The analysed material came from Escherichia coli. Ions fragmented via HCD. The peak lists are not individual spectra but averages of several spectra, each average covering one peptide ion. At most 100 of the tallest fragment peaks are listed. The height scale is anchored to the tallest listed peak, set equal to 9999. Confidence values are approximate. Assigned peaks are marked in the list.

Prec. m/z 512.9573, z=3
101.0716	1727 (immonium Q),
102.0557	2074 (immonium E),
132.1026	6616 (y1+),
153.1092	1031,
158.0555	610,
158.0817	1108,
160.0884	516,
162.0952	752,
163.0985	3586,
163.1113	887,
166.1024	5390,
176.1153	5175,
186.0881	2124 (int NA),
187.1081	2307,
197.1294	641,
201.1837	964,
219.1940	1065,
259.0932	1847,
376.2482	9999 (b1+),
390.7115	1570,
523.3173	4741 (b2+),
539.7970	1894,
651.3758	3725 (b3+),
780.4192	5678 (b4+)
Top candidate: [iTRAQ8plex]-AFQELNAIDVL
Posterior probability: 0.99
Mods: an iTRAQ 8-plex tag on the N-terminus
Chemical formula: C63[13C]7H113N16[15N]O21
Theoretical neutral mass: 1535.8502 Da
Matched intensity: 56%
Taxon: Escherichia coli
Residues whose order the peaks leave open: L5-V10